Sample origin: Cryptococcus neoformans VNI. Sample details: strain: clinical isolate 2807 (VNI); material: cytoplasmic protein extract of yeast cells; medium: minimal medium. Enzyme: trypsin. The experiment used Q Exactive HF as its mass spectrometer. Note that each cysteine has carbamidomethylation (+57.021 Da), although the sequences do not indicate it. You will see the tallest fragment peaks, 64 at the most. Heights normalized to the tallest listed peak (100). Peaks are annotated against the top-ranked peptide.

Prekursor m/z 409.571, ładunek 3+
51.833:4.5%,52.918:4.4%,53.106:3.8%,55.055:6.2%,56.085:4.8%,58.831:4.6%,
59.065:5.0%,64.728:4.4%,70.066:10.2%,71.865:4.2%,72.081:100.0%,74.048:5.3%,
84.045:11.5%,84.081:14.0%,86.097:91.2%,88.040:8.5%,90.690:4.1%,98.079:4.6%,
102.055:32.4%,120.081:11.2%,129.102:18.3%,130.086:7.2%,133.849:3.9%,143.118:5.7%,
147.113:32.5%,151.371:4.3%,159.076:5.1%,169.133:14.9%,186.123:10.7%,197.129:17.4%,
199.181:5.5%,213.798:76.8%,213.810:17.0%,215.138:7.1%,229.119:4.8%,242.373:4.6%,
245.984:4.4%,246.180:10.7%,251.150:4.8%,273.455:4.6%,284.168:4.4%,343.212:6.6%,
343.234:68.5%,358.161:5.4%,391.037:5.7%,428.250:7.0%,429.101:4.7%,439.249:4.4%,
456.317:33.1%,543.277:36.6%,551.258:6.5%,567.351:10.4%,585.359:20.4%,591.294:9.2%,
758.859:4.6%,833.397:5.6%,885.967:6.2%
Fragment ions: 147.11 is y1, 246.18 is y2, 343.23 is y3, 456.32 is y4, 585.36 is y5, 186.12 is b2, 428.25 is b4, 543.28 is b5, 129.10 is y1-H2O, 130.09 is y1-NH3, 567.35 is y5-H2O, 169.13 is int PV-CO, 197.13 is int PV, 229.12 is int VE, 358.16 is int LED, 70.07 is P immonium, 72.08 is V immonium, 84.05 is E-H2O immonium, 84.08 is K-NH3 immonium, 86.10 is L/I immonium, 88.04 is D immonium, 102.06 is E immonium
Sequences that fit:
1. GKLEDVELPVK: near certain
Elemental formula: C55H95N13O18 | Calculated mass: 1225.6918 Da | Bonds covered: 8 of 10 | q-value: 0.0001 | Taxon: Cryptococcus neoformans | Observed mass: 1225.691 Da | Order taken from the database: G1-K2, L3-E4